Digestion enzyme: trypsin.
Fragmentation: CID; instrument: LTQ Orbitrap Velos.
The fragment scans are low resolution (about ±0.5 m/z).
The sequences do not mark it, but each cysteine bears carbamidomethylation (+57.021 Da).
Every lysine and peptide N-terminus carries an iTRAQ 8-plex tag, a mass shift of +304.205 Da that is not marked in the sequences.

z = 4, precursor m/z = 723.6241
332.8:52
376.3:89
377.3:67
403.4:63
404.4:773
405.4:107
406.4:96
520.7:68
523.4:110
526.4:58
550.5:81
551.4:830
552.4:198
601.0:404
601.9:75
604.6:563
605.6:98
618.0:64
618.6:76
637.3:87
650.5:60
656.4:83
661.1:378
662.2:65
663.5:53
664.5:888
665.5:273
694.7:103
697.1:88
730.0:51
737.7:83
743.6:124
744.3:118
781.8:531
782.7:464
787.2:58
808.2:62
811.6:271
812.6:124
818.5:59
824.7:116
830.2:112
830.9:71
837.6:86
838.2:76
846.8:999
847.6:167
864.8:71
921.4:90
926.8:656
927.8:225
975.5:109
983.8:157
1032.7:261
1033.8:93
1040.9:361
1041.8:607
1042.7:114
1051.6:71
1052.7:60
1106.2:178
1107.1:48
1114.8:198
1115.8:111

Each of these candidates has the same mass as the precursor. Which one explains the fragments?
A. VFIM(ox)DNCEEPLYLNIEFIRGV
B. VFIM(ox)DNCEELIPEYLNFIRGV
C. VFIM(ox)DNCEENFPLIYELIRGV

Choose B, VFIM(ox)DNCEELIPEYLNFIRGV. Matched b and y ions per candidate: 10 for A, 13 for B and 10 for C.

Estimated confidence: almost certain, 98%
What each peak is: 818.5 is y7; 604.6 is y10++; 661.1 is y11++; 781.8 is y13++; 846.8 is y14++; 926.8 is y15++; 983.8 is y16++; 1040.9 is y17++; 1114.8 is y18++; 404.4 is b1; 551.4 is b2; 664.5 is b3; 811.6 is b4; 601.0 is b7++; 837.6 is y14-H2O++; 376.3 is a1; 523.4 is a2; 405.4 is b1 isotope; 552.4 is b2 isotope; 665.5 is b3 isotope; 812.6 is b4 isotope